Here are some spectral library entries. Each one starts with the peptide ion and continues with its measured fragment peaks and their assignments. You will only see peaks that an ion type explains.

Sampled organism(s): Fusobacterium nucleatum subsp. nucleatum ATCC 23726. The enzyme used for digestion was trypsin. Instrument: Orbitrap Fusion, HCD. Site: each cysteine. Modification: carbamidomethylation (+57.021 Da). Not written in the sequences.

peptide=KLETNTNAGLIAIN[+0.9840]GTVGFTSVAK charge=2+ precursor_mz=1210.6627
1081.555 | 1000 y11
966.528 | 703 y10
709.391 | 542 y7
1265.677 | 444 y13
1042.556 | 412 b10
505.299 | 378 y5
404.251 | 352 y4
218.150 | 344 y2
1226.678 | 343 b12
1155.638 | 321 b11
1194.639 | 302 y12
1339.761 | 276 b13
1378.761 | 231 y14
872.450 | 191 b8
200.140 | 190 y2-H2O
808.457 | 180 y8
652.368 | 155 y6
371.230 | 151 b3
353.219 | 144 b3-H2O
216.098 | 142 TN internal
201.124 | 141 y2-NH3
929.470 | 141 b9
357.178 | 139 AIN[+0.9840]G internal
1548.866 | 137 y16
1138.620 | 136 b11-NH3
317.218 | 134 y3
229.118 | 132 IN[+0.9840] internal
405.214 | 132 TVGF internal
1015.553 | 131 a10 isotope
569.296 | 127 b5-NH3
909.504 | 126 y9
801.407 | 125 b7
185.129 | 110 IA internal
784.388 | 109 b7-NH3
1014.559 | 105 a10
How sure: almost certain

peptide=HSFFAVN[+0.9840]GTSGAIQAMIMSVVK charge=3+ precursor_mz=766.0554
689.343 | 1000 b6
590.274 | 663 b5
1177.530 | 646 b12
878.486 | 633 y8
1006.545 | 459 y9
807.449 | 444 y7
563.324 | 423 y5
432.283 | 383 y4
676.408 | 344 y6
225.099 | 336 b2
246.182 | 290 y2
519.237 | 284 b4
989.520 | 269 y9-NH3
544.746 | 226 b11-H2O^2+
661.348 | 225 a6
1106.493 | 221 b11
242.150 | 214 IQ internal
861.392 | 213 b8
804.371 | 185 b7
562.279 | 177 a5
1159.519 | 175 b12-H2O
157.134 | 171 AI-CO internal
245.132 | 170 MI internal
331.144 | 168 QAM internal
372.168 | 167 b3
1290.616 | 144 b13
217.137 | 143 MI-CO internal
671.331 | 141 b6-H2O
345.251 | 140 y3
516.234 | 131 b10-H2O^2+
173.129 | 128 y3^2+
316.170 | 125 AMI internal
1119.632 | 123 y10
200.103 | 122 QA internal
444.228 | 119 IQAM internal
1088.478 | 119 b11-H2O
572.263 | 115 b5-H2O
185.129 | 112 AI internal
313.188 | 111 AIQ internal
318.182 | 108 FAV internal
1149.535 | 107 a12
494.771 | 94 y9-H2O^2+
203.085 | 89 AM internal
491.241 | 88 a4
286.140 | 85 AVN[+0.9840] internal
How sure: almost certain

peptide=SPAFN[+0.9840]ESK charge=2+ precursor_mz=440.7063
129.102 | 1000 y1-H2O
234.145 | 868 y2
157.097 | 780 a2
478.215 | 662 y4
147.113 | 640 y1
185.092 | 476 b2
130.086 | 436 y1-NH3
696.321 | 415 y6
625.283 | 413 y5
120.081 | 408 imm. F
141.102 | 356 PA-CO internal
345.178 | 353 y3-H2O
169.097 | 330 PA internal
363.188 | 270 y3
245.077 | 215 N[+0.9840]E internal
256.130 | 180 b3
216.135 | 179 y2-H2O
217.082 | 174 ES internal
332.110 | 167 N[+0.9840]ES internal
238.119 | 117 b3-H2O
397.191 | 102 y7^2+
102.055 | 98 imm. E
392.146 | 94 FN[+0.9840]E internal
263.103 | 88 FN[+0.9840] internal
431.193 | 86 PAFN[+0.9840] internal
460.205 | 82 y4-H2O
228.135 | 79 a3
How sure: almost certain

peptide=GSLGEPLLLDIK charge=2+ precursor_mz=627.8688
811.531 | 1000 y7
552.340 | 740 PLLLD internal
324.229 | 455 PLL internal
260.197 | 423 y2
240.135 | 341 b3-H2O
997.595 | 312 y9
601.393 | 299 y5
488.309 | 291 y4
375.225 | 272 y3
147.113 | 253 y1
129.102 | 198 y1-H2O
342.203 | 192 LLD internal
714.479 | 121 y6
437.313 | 110 PLLL internal
315.167 | 102 b4
130.086 | 101 y1-NH3
665.425 | 98 PLLLDI internal
300.156 | 92 LGE internal
426.199 | 75 b5-H2O
455.287 | 73 LLLD internal
258.145 | 72 b3
145.061 | 70 b2
397.210 | 68 LGEP internal
406.269 | 60 y7^2+
How sure: almost certain

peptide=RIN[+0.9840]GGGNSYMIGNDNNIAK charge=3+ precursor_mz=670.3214
845.413 | 1000 y8
757.361 | 920 b8
920.424 | 909 b9
385.220 | 675 b3
1051.464 | 648 b10
739.351 | 568 b8-H2O
892.429 | 543 a9
1023.469 | 531 a10
958.497 | 387 y9
370.179 | 328 b8-H2O^2+
729.366 | 304 a8
788.390 | 222 y7
379.184 | 192 b8^2+
218.150 | 190 y2
1089.540 | 190 y10
230.078 | 190 N[+0.9840]GG internal
559.321 | 170 y5
331.235 | 161 y3
828.388 | 153 y8-NH3
556.285 | 144 b6
270.193 | 143 b2
674.346 | 136 y6
299.172 | 110 NIA internal
How sure: almost certain